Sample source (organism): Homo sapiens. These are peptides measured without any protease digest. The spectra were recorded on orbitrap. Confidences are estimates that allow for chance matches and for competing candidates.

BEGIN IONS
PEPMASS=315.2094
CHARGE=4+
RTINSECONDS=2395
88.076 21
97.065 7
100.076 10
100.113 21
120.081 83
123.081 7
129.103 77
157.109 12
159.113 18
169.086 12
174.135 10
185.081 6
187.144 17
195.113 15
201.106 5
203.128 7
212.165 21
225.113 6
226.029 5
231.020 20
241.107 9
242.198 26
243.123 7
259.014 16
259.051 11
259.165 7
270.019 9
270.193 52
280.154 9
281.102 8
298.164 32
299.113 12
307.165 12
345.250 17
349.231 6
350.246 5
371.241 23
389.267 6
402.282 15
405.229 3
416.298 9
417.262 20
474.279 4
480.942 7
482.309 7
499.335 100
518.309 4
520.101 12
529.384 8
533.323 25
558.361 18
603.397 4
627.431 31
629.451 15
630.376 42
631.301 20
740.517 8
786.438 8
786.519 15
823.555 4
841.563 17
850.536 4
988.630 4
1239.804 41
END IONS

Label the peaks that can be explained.
m/z 402.28: y3 +VRK
m/z 499.34: y4 +P
m/z 627.43: y5 +K
m/z 740.52: y6 +L
m/z 841.56: y7 +T
m/z 988.63: y8 +F
m/z 270.19: b2 +RI
m/z 417.26: b3 +F
m/z 518.31: b4 +T
m/z 371.24: b9 3+
m/z 129.10: y1-H2O
m/z 482.31: y4-NH3
m/z 823.56: y7-H2O
m/z 242.20: a2
m/z 389.27: a3
m/z 120.08: imm. F

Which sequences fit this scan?
RIFTLKPVRK (prob. 99%)

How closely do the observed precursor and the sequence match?
The theoretical m/z is 315.2093, which gives an error of +0.3 ppm.

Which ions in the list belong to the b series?
b2, b3, b4 and b9.

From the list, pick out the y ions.
y3, y4, y5, y6, y7 and y8.

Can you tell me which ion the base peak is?
Assignment for m/z 499.335: y4, i.e. the last 4 residues (PVRK), charge 1+.